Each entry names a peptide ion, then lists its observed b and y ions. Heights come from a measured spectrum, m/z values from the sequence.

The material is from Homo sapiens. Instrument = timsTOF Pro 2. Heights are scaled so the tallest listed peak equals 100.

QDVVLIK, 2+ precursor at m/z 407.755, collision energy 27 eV
260.197	39	y2
343.161	61	b3
373.281	100	y3
442.230	76	b4
472.349	24	y4
555.314	43	b5
571.418	51	y5
686.445	58	y6

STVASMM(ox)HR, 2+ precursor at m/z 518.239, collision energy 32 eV
288.155	30	b3
446.225	43	b5
459.213	29	y3
590.254	45	y4
677.286	61	y5
748.323	88	y6
847.391	100	y7

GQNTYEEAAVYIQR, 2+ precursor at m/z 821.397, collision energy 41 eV
300.130	29	b3
303.178	22	y2
401.178	25	b4
416.262	26	y3
564.241	30	b5
579.325	74	y4
678.393	36	y5
693.284	28	b6
749.430	100	y6
820.468	37	y7
822.326	22	b7
893.364	13	b8
949.510	52	y8
964.401	27	b9
1063.469	31	b10
1078.553	49	y9
1226.532	25	b11
1241.616	40	y10
1342.664	29	y11
1456.707	10	y12

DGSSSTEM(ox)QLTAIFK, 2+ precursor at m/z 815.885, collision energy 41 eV
294.181	93	y2
407.265	53	y3
478.302	64	y4
579.350	75	y5
664.242	100	b7
820.493	93	y7
1096.571	39	y9
1197.618	42	y10
1371.682	86	y12